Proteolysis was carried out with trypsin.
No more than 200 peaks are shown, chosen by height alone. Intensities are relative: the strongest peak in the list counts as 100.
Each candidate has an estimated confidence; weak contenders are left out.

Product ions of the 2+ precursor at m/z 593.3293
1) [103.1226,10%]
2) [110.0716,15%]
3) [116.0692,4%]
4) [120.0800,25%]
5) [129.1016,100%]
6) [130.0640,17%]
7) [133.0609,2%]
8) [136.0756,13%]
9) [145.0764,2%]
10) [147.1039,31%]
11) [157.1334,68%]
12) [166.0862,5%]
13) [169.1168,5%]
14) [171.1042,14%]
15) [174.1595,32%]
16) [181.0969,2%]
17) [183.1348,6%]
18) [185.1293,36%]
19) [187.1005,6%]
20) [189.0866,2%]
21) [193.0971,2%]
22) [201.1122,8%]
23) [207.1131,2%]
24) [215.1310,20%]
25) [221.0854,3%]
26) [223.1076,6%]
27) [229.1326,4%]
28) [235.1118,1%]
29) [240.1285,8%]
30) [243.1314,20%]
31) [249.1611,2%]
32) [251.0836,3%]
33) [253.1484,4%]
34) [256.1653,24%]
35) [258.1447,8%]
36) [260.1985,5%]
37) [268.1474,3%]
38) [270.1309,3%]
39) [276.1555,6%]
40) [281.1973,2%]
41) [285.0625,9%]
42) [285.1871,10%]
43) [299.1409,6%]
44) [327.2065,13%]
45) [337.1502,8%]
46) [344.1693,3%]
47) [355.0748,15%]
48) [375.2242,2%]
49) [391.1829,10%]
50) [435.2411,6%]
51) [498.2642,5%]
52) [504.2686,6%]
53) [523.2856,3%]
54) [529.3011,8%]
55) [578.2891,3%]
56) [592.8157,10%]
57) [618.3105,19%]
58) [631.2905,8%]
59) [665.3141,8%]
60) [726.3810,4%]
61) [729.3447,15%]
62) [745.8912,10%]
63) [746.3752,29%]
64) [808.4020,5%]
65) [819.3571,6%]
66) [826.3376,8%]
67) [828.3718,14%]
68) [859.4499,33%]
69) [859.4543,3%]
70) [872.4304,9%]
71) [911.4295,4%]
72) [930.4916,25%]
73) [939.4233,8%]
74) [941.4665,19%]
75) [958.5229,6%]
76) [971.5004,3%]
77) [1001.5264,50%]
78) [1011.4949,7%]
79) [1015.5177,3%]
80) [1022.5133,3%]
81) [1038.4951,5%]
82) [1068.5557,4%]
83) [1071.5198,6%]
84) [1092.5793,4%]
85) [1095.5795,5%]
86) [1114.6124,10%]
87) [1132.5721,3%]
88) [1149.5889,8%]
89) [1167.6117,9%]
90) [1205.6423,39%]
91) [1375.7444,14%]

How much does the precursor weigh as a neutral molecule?
1184.644 Da, calculated as (m/z − 1.00728) × 2.

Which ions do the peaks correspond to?
276.1555 y2 +EK, 391.1829 y3 +D, 504.2686 y4 +I, 618.3105 y5 +N, 746.3752 y6 +Q, 859.4499 y7 +L, 930.4916 y8 +A, 1001.5264 y9 +A, 1114.6124 y10 +I, 185.1293 b2 +AI, 256.1653 b3 +A, 327.2065 b4 +A, 129.1016 y1-H2O, 258.1447 y2-H2O, 729.3447 y6-NH3, 1022.5133 b10-NH3, 157.1334 a2

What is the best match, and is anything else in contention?
AIAALQNIDEK
Confidence in the match: 99%

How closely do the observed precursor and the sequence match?
The expected m/z is 593.3273, making the error +3.3 ppm.